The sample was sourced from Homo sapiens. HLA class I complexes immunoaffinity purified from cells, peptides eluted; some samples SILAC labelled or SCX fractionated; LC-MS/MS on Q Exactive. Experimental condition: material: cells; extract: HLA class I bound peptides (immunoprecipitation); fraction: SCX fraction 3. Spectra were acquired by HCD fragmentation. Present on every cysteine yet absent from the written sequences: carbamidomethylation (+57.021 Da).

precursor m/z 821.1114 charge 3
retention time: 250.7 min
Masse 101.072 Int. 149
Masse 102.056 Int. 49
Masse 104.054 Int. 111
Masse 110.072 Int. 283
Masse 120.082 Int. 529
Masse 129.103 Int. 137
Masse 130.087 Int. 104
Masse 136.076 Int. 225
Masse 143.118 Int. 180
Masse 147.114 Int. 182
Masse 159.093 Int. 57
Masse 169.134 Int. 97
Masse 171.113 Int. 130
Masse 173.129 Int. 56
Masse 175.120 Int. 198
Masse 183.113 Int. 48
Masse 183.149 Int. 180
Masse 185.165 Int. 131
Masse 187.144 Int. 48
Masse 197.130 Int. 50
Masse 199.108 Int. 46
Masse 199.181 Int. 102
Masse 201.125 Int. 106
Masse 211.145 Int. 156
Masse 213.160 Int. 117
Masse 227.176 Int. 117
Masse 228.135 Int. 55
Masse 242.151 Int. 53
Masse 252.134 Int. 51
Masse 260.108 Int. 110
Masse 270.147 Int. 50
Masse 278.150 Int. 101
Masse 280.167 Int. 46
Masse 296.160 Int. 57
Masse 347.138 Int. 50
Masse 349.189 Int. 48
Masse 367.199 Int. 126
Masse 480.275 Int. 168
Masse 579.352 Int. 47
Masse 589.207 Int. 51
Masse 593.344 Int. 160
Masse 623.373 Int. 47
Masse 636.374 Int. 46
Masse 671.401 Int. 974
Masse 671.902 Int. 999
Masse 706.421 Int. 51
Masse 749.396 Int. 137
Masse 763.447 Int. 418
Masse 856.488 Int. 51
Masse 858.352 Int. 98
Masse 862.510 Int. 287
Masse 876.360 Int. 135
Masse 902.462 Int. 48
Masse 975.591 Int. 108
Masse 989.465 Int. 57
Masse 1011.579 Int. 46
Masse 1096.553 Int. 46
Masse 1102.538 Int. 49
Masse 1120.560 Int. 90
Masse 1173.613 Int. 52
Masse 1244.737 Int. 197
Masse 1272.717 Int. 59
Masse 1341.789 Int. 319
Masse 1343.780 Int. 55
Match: ESMQMSLSLLPPTALVGLITFGR
Est. probability: 90%
Modified residues: none
Calculated monoisotopic mass: 2460.3120 Da
Precursor mass error: +0.1 ppm
Intensity explained: 75%
Bonds covered: 8 of 22
Source protein: Protein transport protein Sec23A (SEC23A, Q15436)
Protein positions: 149-171
Observed mass: 2460.312 Da
Order not fixed by the main ion series: E1-L10, P12-A14, I19-G22
Ion assignments:
y13^2 iso1 671.90
y13^2 671.40
imm(F) 120.08
y7 763.45
y13 1341.79
y8 862.51
y1 175.12
y12 1244.74
int. LP-CO 183.15
int. GL-CO 143.12
y5 593.34
int. LP 211.15
imm(Q) 101.07
b8-H2O 876.36
int. LV-CO 185.17
int. GL 171.11
int. PPTA 367.20
int. LL 227.18
int. LV 213.16
imm(M) 104.05
int. MQ 260.11
y9 975.59
int. SL 201.13
int. LL-CO 199.18
int. PPT-H2O 278.15
b10 1120.56
int. PPT 296.16
int. SL-CO 173.13
int. PTA-H2O 252.13
b5-H2O 589.21
y6 706.42
int. PTA 270.15
int. SMQ 347.14
b10-H2O 1102.54
a1 102.06
int. SL-H2O 183.11
int. PPTALV 579.35
int. PT 199.11